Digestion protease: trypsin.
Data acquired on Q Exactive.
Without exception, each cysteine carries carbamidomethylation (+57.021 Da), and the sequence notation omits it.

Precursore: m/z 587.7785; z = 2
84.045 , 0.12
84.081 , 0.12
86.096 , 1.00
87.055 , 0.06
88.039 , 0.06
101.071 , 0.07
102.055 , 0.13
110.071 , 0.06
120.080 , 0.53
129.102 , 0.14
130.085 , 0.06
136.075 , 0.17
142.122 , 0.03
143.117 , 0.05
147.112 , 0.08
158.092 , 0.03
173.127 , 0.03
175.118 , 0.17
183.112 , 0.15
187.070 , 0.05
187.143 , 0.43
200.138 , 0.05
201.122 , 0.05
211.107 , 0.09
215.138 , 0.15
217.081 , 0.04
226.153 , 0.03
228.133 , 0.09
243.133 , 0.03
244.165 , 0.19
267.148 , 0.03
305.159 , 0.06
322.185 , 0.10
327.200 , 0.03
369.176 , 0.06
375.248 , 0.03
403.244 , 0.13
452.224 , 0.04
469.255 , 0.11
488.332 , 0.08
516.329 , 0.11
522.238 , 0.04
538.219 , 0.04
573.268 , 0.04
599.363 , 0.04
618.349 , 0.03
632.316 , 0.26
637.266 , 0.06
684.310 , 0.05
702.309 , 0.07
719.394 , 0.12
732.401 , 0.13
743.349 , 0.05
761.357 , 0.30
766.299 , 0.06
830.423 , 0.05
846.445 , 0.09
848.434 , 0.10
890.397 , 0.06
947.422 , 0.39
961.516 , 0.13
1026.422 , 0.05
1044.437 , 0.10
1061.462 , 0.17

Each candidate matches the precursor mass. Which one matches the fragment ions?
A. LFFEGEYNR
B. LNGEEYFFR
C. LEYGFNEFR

The answer is B, LNGEEYFFR. b and y ions with a match: 3 for A, 9 for B and 4 for C.

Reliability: confident
Annotated peaks:
E-H2O immonium	84.045
L/I immonium	86.096
N immonium	87.055
E immonium	102.055
F immonium	120.080
Y immonium	136.075
y_1-NH3+	158.092
y_1+	175.118
internal GE	187.070
a_2+	200.138
b_2-NH3+	211.107
b_2+	228.133
y_2-NH3+	305.159
y_2+	322.185
y_3-NH3+	452.224
y_3+	469.255
y_4+	632.316
y_5-H2O+	743.349
y_5+	761.357
y_6+	890.397
y_7+	947.422
y_8-NH3+	1044.437
y_8+	1061.462
Likely co-fragmented peptide: RVFITDNFEDM(+15.99)MPK, charge 3, m/z 586.94; its peaks: y_1+ 147.112, y_2+ 244.165, b_3+ 403.244, b_4+ 516.329, y_4+ 522.238, y_5+ 637.266, b_6+ 732.401, b_7+ 846.445